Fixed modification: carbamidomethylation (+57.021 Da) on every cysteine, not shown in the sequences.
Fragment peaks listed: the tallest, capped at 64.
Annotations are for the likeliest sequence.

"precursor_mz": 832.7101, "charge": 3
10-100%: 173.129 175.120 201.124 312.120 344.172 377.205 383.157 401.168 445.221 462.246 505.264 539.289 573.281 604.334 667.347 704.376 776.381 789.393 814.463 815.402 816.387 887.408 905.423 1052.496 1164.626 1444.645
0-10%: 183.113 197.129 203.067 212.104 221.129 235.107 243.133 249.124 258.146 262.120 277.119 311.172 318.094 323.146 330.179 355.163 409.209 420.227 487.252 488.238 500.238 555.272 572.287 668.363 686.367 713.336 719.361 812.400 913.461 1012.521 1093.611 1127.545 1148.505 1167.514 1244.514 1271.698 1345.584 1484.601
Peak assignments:
m/z 173.13: a2
m/z 183.11: b2-H2O
m/z 201.12: b2
m/z 203.07: internal DS
m/z 221.13: internal TF-CO
m/z 249.12: internal TF
m/z 258.15: y2-H2O
m/z 262.12: internal FN
m/z 277.12: internal FE
m/z 318.09: internal DSD
m/z 330.18: b3-H2O
m/z 377.21: y3
m/z 401.17: internal EGDV
m/z 487.25: y4-H2O
m/z 488.24: y4-NH3
m/z 505.26: y4
m/z 555.27: b10-H2O++
m/z 604.33: y5
m/z 719.36: y6
m/z 776.38: y7
m/z 812.40: b7
m/z 887.41: y8-H2O
m/z 905.42: y8
m/z 913.46: b8
m/z 1012.52: b9
m/z 1052.50: y9
m/z 1127.55: b10
m/z 1148.51: y20++
m/z 1167.51: y10
m/z 1444.65: b13
m/z 1484.60: y13
Peptide: VTFNVNHTVDSDDFEGDVQTEK (secure, 99%)
Elemental formula: C106H158N28O42
Error: -0.1 ppm
Bond coverage: 13 of 21
Taxon: Bombyx mori

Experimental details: The biological source of the sample is Bombyx mori. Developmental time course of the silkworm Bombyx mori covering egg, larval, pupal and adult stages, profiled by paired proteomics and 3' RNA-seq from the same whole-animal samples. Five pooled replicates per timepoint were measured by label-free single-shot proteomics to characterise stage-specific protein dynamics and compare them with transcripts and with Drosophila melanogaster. Experimental condition: material: whole animal; time: pupa, day 3 post-pupation; stage: pupa. Enzyme: trypsin. Fragmentation was carried out by HCD, with Orbitrap Exploris 480 as the instrument.